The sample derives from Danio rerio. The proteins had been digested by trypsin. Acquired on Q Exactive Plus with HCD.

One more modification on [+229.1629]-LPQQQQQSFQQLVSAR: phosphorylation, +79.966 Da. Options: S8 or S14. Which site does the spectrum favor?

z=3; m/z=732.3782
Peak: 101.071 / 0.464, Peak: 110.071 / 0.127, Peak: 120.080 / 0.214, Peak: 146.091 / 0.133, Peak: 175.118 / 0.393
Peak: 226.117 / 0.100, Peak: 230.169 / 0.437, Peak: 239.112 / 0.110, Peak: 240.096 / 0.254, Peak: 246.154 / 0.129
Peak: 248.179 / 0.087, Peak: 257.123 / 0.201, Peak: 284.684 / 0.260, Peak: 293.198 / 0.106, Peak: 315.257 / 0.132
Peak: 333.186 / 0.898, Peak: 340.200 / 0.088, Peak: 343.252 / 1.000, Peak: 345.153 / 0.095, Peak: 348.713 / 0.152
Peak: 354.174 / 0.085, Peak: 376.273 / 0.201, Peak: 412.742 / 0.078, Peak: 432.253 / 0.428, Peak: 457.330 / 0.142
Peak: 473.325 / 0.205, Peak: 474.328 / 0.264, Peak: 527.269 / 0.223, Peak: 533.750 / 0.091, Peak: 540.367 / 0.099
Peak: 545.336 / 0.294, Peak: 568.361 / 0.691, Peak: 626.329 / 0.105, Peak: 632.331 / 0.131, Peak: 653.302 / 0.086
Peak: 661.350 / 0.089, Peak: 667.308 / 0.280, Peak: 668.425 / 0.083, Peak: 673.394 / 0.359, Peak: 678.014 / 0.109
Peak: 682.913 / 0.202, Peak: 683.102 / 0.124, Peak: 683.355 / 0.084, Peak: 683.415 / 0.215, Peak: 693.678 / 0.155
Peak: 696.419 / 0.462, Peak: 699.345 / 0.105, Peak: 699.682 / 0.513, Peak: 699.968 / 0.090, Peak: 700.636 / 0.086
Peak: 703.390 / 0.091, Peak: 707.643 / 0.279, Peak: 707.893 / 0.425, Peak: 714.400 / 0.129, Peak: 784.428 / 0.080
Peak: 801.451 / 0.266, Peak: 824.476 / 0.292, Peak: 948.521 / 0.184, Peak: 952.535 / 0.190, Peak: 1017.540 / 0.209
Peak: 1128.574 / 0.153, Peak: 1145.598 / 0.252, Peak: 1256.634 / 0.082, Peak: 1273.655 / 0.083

site: S8 | peptide: [+229.1629]-LPQQQQQS[+79.9663]FQQLVSAR. Looking at y3 at 333.186, y4 at 432.253 and y6 at 673.394, the match is with S8, not with S14.

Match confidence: 99%
Labelled peaks:
ion	m/z
y1	175.118
y2	246.154
y3	333.186
y4	432.253
y5	545.336
y6	673.394
y7	801.451
y8	948.521
b1	343.252
b3	568.361
b4	696.419
b5	824.476
b6	952.535
y7-NH3	784.428
y9-H3PO4	1017.540
y10-H3PO4	1145.598
y11-H3PO4	1273.655
a1	315.257
a3	540.367
a4	668.425
internal PQ	226.117
internal QQ	257.123
internal PQQ	354.174
imm. Q	101.071
imm. F	120.080
tag ion	230.169